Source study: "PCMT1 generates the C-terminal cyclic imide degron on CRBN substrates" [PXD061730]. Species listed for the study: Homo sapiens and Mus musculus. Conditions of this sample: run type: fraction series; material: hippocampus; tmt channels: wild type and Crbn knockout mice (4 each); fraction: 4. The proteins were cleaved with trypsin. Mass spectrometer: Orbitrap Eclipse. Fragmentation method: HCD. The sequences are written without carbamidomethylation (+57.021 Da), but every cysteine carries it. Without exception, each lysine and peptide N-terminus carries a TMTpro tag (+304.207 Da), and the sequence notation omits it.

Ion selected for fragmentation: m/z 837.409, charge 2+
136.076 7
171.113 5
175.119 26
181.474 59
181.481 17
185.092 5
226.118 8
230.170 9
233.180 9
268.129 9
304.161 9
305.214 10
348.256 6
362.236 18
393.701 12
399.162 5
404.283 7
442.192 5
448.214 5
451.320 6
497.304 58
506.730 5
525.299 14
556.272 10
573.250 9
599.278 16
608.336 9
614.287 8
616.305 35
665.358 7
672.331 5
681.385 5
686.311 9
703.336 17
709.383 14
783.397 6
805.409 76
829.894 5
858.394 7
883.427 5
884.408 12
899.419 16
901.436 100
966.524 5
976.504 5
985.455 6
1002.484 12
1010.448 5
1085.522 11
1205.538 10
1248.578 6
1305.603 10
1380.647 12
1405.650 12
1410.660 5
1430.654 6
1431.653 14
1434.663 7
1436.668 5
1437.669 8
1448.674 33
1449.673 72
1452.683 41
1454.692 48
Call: GYM(ox)TPTSPAGSER - secure, 99%
Mods: oxidation on M3 | Chemical formula: C64[13C]7H113N17[15N]2O25S | Monoisotopic mass: 1672.8051 Da | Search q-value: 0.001 | Protein match: Protein bassoon (Bsn, O88737) | Position in protein: 1401-1413 | Protein's organism: Mus musculus | Precursor neutral mass: 1672.803 Da | Order taken from the database: P5-T6, P8-A9, G10-S11
What each peak is:
136.076: imm(Y)
175.119: y1
226.118: int(PAG)
304.161: y2
305.214: cleaved tag
362.236: b1
442.192: int(PAGSE)
448.214: y4
497.304: a2
525.299: b2
599.278: y6-NH3
608.336: b3-CH4SO
616.305: y6
672.331: b3
686.311: y7-NH3
703.336: y7
709.383: b4-CH4SO
805.409: precursor-CH4SO++
883.427: y9-H2O
884.408: y9-NH3
901.436: y9
985.455: y10-NH3
1002.484: y10
1085.522: y11-CH4SO
1248.578: y12-CH4SO